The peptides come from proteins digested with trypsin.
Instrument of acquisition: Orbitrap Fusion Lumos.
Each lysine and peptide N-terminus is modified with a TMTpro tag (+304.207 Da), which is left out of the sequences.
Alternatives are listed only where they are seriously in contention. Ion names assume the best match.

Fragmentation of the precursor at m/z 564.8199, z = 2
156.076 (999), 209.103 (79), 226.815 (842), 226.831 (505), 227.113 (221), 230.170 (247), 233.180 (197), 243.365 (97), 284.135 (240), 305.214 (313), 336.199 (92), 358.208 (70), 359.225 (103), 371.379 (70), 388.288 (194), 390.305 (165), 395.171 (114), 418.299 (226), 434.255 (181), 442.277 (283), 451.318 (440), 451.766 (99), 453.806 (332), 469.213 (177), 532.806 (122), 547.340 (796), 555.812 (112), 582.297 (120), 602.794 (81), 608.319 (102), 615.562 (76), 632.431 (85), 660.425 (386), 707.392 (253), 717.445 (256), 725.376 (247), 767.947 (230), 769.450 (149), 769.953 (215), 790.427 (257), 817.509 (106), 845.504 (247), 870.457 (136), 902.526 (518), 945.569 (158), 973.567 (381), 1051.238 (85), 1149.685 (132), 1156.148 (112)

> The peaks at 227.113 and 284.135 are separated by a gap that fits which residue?
It works out to 57.022, which fits glycine (G) (residue mass 57.021).

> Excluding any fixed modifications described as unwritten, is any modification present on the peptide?
No reportable modification.

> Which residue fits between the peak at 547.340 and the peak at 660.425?
The residue mass of leucine or isoleucine (L/I) is 113.084, which matches the gap of 113.085.

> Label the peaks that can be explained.
y1 +H at 156.076, y2 +A at 227.113, y3 +G at 284.135, y5 +GQ at 469.213, y6 +L at 582.297, b1 +L at 418.299, b2 +E at 547.340, b3 +L at 660.425, b4 +G at 717.445, b5 +Q at 845.504, b6 +G at 902.526, b7 +A at 973.567, y2-H2O at 209.103, y4-NH3 at 395.171, a1 at 390.305, a3 at 632.431, a5 at 817.509, a7 at 945.569, prec-H2O++ at 555.812, tag ion at 305.214

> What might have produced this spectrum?
LELGQGAH
Confidence: 0.99

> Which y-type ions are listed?
y1, y2, y3, y5 and y6.

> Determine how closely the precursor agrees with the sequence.
Calculated m/z 564.8203 implies an error of -0.6 ppm.

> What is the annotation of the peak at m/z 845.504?
At m/z 845.504 the ion is b5, which denotes the first 5 residues (LELGQ), charge 1+.

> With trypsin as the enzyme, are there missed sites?
Missed cleavages: none.